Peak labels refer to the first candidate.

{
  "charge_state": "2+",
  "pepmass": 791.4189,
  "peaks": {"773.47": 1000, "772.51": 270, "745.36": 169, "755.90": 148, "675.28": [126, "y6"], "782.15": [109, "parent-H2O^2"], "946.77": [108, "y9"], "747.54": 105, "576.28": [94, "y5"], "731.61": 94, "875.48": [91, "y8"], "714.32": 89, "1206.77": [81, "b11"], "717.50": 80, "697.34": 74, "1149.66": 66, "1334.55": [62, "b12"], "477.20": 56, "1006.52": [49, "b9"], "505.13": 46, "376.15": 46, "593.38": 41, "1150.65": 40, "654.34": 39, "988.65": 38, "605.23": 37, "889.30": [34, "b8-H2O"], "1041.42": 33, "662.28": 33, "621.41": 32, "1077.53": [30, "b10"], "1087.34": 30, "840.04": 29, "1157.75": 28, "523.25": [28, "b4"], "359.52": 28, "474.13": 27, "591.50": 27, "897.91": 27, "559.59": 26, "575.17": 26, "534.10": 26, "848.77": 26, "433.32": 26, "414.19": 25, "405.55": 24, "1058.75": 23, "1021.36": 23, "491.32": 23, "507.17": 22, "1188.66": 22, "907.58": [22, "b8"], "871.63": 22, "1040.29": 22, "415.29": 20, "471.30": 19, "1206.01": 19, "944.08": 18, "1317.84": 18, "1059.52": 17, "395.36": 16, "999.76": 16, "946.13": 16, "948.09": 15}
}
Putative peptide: TYEEIASLVAEQPK(+4.03)
Est. probability: 0.99
Not ruled out: n/a
Molecular formula: C70H108[2H]4N16O25 | Error: -0.2 ppm | Intensity explained: 20% | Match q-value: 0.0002 | Taxon: Homo sapiens

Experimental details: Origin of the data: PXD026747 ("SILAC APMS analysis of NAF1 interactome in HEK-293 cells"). Material from Homo sapiens was analysed. Sample conditions: strain: Flp-In T-REx 293; material: cells; time: 3 h induction. Enzyme used for proteolysis: trypsin. Instrument of acquisition: LTQ Orbitrap Elite. Fragment masses are of low resolution, good to about 0.5 m/z.